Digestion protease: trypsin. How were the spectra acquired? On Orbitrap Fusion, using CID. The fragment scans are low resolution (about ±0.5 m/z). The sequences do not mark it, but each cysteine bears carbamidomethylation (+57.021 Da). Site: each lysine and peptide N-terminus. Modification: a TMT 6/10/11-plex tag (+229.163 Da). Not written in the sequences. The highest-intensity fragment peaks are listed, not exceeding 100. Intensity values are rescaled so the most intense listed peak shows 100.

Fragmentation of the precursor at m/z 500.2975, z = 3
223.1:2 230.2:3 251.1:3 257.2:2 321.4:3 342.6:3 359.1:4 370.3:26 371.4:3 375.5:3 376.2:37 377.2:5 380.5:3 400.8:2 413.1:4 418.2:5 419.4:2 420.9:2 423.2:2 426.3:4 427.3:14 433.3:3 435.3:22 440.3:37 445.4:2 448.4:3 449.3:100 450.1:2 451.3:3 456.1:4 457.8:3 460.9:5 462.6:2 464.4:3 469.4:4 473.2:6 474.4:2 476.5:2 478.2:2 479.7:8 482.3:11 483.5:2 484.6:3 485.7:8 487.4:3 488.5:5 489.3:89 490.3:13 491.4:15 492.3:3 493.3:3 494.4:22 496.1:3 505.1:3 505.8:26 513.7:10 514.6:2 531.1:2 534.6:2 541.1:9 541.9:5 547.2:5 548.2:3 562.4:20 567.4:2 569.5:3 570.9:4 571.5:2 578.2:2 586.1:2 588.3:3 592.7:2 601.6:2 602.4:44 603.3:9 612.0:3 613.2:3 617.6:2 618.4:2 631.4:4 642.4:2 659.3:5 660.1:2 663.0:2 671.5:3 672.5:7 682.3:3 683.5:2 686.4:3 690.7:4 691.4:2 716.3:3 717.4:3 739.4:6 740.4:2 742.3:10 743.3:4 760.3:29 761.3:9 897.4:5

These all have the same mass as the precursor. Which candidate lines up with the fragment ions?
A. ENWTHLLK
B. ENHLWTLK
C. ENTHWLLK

Answer: A, ENWTHLLK.

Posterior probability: 99%
Peak labels: 370.3: y4²⁺ | 376.2: y1 | 377.2: y1 13C | 440.3: b5-H2O²⁺ | 449.3: b5²⁺ | 473.2: b2 | 474.4: b2 13C | 489.3: y2 | 490.3: y2 13C | 494.4: precursor-H2O³⁺ | 505.8: b6²⁺ | 513.7: y6²⁺ | 570.9: y7²⁺ | 602.4: y3 | 603.3: y3 13C | 631.4: a3 | 659.3: b3 | 660.1: b3 13C | 739.4: y4 | 740.4: y4 13C | 742.3: b4-H2O | 743.3: b4-H2O 13C | 760.3: b4 | 761.3: b4 13C | 897.4: b5